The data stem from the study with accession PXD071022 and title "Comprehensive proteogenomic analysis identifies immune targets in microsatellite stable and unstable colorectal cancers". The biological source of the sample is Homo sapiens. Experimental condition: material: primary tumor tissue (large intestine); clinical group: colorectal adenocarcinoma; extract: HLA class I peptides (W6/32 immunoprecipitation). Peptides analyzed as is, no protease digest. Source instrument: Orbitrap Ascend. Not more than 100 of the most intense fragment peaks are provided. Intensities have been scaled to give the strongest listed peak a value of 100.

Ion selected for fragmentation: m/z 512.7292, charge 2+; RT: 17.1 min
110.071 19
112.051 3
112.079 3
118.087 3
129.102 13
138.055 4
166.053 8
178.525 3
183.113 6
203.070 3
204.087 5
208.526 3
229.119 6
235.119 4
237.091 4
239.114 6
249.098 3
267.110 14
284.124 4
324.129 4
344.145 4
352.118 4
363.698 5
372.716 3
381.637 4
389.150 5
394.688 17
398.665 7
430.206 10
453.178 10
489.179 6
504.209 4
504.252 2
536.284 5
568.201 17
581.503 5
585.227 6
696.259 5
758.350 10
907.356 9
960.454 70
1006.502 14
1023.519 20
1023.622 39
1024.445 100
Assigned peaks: 166.053: y1, 237.091: y2, 352.118: y3, 489.179: y4, 758.350: y7, 267.110: b2, 324.129: b3, 536.284: b5, 394.688: b7^2+, 430.206: b8^2+, 249.098: b2-H2O, 239.114: a2, 110.071: immonium H
Sequence: HEGIVHDAM(ox) [0.99]
Formula: C42H65N13O15S
Error: -0.5 ppm
Matched intensity: 22%
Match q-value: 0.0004
Source protein: E3 ubiquitin-protein ligase MYCBP2 (MYCBP2, O75592)
Organism: Homo sapiens